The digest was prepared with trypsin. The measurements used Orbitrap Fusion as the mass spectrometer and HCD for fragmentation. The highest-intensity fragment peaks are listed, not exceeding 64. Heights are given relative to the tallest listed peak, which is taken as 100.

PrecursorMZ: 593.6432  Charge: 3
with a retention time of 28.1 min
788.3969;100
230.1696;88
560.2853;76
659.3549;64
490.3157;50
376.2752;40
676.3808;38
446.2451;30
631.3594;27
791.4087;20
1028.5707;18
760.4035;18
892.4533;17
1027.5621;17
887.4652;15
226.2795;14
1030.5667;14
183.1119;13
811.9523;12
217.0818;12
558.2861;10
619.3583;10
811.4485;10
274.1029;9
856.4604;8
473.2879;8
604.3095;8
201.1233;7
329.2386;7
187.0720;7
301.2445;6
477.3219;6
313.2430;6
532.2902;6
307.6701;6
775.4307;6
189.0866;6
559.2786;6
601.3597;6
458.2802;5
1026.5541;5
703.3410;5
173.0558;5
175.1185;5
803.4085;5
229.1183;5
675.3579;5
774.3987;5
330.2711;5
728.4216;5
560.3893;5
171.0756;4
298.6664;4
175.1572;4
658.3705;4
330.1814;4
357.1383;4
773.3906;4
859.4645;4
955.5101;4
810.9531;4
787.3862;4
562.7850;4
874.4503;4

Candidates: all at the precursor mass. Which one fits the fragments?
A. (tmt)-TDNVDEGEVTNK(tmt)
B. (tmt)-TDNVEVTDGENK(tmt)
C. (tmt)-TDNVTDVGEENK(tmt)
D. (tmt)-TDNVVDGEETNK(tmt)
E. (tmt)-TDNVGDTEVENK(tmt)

B fits best. Matched fragment ions of the b and y series: 5 for A, 11 for B, 7 for C, 5 for D and 6 for E.

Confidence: confident
Peak annotations:
mz,ion
173.0558,internal DG
183.1119,internal VT-H2O
187.0720,internal GE
189.0866,internal TD-CO
201.1233,internal VT
217.0818,internal TD
229.1183,internal VE
230.1696,tag ion
274.1029,internal TDG
330.1814,y4-NH3++
376.2752,y1
446.2451,b2
473.2879,y2-NH3
490.3157,y2
532.2902,a3
560.2853,b3
619.3583,y3
631.3594,a4
658.3705,y4-H2O
659.3549,b4
676.3808,y4
760.4035,a5
773.3906,y5-H2O
788.3969,b5
791.4087,y5
859.4645,a6
874.4503,y6-H2O
887.4652,b6
892.4533,y6